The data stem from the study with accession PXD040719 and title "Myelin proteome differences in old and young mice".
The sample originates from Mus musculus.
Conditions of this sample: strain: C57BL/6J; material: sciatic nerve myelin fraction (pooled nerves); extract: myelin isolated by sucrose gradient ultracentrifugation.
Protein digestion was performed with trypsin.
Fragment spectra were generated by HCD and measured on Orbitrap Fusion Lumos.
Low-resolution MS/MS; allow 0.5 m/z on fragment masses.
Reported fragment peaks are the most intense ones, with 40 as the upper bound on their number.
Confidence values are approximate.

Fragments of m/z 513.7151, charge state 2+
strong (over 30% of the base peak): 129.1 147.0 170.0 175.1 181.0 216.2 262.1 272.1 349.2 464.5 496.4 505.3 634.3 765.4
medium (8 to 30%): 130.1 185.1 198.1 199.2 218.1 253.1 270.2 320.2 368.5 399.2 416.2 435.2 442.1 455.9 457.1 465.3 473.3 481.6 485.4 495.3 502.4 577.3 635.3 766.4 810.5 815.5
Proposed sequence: NM[+15.9949]MGLDSDK [0.90] / NMM[+15.9949]GLDSDK [0.05]
The doubt is over which residue is modified.
Modified residues: oxidation on M2
Elemental formula: C39H67N11O17S2
Monoisotopic mass: 1025.4158 Da
Intensity explained: 41%
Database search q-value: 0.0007
From protein: Myelin protein P0 (Mpz, A0A5F8MPM4)
Observed mass: 1025.416 Da
Order not shown by the fragments: N1-M2, S7-D8
Interpreted peaks, taking the likeliest candidate: 129.1 [y1-H2O] | 147.0 [y1] | 262.1 [y2 or b2] | 349.2 [y3] | 464.5 [y4] | 465.3 [y4 isotope] | 577.3 [y5] | 634.3 [y6] | 635.3 [y6 isotope] | 765.4 [y7] | 766.4 [y7 isotope]